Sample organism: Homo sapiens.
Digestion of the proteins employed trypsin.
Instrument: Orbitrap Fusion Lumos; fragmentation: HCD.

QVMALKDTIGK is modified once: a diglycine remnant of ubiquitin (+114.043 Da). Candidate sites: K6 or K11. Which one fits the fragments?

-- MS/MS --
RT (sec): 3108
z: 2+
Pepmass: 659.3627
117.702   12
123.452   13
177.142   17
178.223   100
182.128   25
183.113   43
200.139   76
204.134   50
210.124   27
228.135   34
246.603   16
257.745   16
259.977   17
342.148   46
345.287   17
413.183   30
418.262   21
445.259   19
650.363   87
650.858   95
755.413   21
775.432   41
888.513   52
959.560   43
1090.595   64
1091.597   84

The modification is assigned to K6: QVMALK(+114.04)DTIGK. Supporting ion data: y2 at 204.134 and y4 at 418.262. Fit: K6, not K11.

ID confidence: 0.99
Ion assignments: precursor-NH3 2+ at 650.858, precursor-H2O 2+ at 650.363, y9 isotope at 1091.597, a2 at 200.139, y9 at 1090.595, y7 at 888.513, y2 at 204.134, b3-NH3 at 342.148, y8 at 959.560, y6 at 775.432, b2 at 228.135, b4-NH3 at 413.183, b2-H2O at 210.124, y4 at 418.262